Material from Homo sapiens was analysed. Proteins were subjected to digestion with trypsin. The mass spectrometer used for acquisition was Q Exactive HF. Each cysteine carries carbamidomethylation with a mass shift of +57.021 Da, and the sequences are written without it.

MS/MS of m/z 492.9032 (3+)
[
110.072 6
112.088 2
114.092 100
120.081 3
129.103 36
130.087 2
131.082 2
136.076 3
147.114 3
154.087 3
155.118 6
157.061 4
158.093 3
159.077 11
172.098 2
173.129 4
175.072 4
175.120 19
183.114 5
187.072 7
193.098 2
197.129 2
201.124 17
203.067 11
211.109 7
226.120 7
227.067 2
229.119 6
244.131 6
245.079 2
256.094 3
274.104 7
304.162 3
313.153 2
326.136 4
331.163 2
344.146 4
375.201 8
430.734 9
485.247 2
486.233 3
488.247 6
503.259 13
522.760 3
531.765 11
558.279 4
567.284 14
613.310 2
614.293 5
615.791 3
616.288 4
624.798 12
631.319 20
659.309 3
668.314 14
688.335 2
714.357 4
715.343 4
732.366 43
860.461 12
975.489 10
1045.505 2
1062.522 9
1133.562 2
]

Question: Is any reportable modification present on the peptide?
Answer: Yes. The peptide carries the following: acetylation on the N-terminus.

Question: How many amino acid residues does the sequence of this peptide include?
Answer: Peptide length = 13 residues.

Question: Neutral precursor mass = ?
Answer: 1475.688 Da, calculated as (m/z − 1.00728) × 3.

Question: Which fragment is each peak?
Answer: {"175.12": "y1 +R", "304.16": "y2 +E", "375.20": "y3 +A", "503.26": "y4 +Q", "631.32": "y5 +Q", "732.37": "y6 +T", "860.46": "y7 +K", "430.73": "y7^2+", "975.49": "y8 +D", "488.25": "y8^2+", "1062.52": "y9 +S", "531.77": "y9^2+", "1133.56": "y10 +A", "567.28": "y10^2+", "624.80": "y11^2+ +D", "668.31": "y12^2+ +S", "229.12": "b2 +[+42.0106]-VS", "344.15": "b3 +D", "158.09": "y1-NH3", "485.25": "y4-H2O", "486.23": "y4-NH3", "613.31": "y5-H2O", "614.29": "y5-NH3", "714.36": "y6-H2O", "715.34": "y6-NH3", "1045.51": "y9-NH3", "522.76": "y9-H2O^2+", "558.28": "y10-H2O^2+", "615.79": "y11-H2O^2+", "616.29": "y11-NH3^2+", "659.31": "y12-H2O^2+", "211.11": "b2-H2O", "326.14": "b3-H2O", "114.09": "a1", "201.12": "a2", "131.08": "internal AS-CO", "159.08": "internal AS", "175.07": "internal SD-CO", "187.07": "internal DA", "203.07": "internal SD", "244.13": "internal DK", "256.09": "internal SDA-H2O", "274.10": "internal SDA", "313.15": "internal SDK-H2O", "331.16": "internal SDK", "112.09": "imm(R-NH3)"}

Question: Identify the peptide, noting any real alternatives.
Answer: [+42.0106]-VSDASDKTQQAER, 85%

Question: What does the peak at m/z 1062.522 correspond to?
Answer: That peak, m/z 1062.522, is y9: the last 9 residues (SDKTQQAER), charge 1+.

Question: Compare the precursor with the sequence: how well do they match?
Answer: Theoretical m/z = 492.9023, thus error = +1.7 ppm.

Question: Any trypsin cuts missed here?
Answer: The chain stayed uncut after K7, which makes 1.